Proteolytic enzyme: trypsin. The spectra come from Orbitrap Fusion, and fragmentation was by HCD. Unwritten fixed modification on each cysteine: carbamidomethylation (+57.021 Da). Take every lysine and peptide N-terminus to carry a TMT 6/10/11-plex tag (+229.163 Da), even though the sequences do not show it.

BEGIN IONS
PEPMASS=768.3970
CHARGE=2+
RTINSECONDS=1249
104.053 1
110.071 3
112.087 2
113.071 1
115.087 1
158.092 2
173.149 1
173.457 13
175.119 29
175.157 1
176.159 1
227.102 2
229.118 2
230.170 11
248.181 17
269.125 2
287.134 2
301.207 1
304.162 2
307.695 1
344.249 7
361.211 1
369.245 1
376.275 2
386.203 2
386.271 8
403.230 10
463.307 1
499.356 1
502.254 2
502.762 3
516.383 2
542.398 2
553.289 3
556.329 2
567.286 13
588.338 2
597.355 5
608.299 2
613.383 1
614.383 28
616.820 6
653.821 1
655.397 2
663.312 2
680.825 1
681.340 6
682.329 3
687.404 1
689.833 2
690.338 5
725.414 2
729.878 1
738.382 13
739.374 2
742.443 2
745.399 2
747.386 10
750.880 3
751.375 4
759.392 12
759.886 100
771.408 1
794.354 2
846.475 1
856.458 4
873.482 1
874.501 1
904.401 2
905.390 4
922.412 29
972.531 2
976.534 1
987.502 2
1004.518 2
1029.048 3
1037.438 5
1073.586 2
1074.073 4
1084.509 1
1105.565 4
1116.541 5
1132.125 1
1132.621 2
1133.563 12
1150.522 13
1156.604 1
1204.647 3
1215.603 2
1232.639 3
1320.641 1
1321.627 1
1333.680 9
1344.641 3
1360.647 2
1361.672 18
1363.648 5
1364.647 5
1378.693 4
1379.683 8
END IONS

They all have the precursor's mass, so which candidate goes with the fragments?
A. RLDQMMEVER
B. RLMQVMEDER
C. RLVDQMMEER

A - RLDQMMEVER. Matched b and y ions per candidate: 21 for A, 10 for B and 11 for C.

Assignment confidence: secure
Fragment ions: 759.886: precursor-NH3++, 175.119: y1+, 922.412: y7+, 614.383: b3+, 1361.672: b9+, 567.286: b7++, 1150.522: y9+, 1133.563: b7+, 759.392: precursor-H2O++, 230.170: cleaved tag, 403.230: y3+, 1333.680: a9+, 386.271: b1+, 681.340: b9++, 616.820: b8++, 597.355: b3-NH3+, 1037.438: y8+, 1116.541: b7-NH3+, 905.390: y7-NH3+, 1105.565: a7+, 856.458: b5-NH3+, 1232.639: b8+, 502.762: b6++, 1344.641: b9-NH3+, 987.502: b6-NH3+, 725.414: b4-NH3+, 1004.518: b6+, 386.203: y3-NH3+, 158.092: y1-NH3+, 112.087: immonium R-NH3, 904.401: y7-H2O+, 287.134: y2-NH3+, 229.118: int. LD, 794.354: y6+, 1215.603: b8-NH3+, 663.312: y5+, 304.162: y2+, 742.443: b4+, 499.356: b2+, 104.053: immonium M, 873.482: b5+